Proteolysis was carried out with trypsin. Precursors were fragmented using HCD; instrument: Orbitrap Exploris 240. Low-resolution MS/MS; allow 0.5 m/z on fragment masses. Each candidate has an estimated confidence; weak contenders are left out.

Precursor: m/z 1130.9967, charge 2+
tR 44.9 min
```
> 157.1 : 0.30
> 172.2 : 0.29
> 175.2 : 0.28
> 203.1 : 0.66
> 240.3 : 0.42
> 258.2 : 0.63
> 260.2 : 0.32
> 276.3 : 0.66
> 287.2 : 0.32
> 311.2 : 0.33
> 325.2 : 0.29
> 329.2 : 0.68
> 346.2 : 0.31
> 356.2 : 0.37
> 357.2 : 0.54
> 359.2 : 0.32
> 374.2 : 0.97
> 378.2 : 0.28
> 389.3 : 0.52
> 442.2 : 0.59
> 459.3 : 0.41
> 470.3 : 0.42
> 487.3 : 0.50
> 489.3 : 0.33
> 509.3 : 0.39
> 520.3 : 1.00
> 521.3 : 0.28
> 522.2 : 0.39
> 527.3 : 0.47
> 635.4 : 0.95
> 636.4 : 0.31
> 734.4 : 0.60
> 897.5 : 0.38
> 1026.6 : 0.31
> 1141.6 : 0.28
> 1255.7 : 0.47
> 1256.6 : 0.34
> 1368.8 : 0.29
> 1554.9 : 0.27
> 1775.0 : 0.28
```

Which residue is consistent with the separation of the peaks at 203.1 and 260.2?
Gap 57.1: glycine (G), residue mass 57.0.

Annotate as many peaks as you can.
y2 +EK (276.3), y3 +I (389.3), y4 +M (520.3), y5 +D (635.4), y6 +V (734.4), y7 +Y (897.5), y8 +E (1026.6), y9 +D (1141.6), y10 +N (1255.7), y11 +L (1368.8), y13 +DA (1554.9), y15 +GY (1775.0), b2 +SD (203.1), b3 +G (260.2), b4 +N (374.2), b5 +L (487.3), y2-H2O (258.2), b4-H2O (356.2), b4-NH3 (357.2), b5-NH3 (470.3), b6-NH3 (527.3), a2 (175.2), a4 (346.2), a5 (459.3), y4 isotope (521.3), y5 isotope (636.4), y10 isotope (1256.6)

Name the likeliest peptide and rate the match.
  SDGNLGYDALNDEYVDMIEK [almost certain, 99%]

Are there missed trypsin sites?
No, none.

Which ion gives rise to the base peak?
m/z 520.3 corresponds to y4, i.e. the last 4 residues (MIEK), charge 1+.

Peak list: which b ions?
b2, b3, b4 and b5.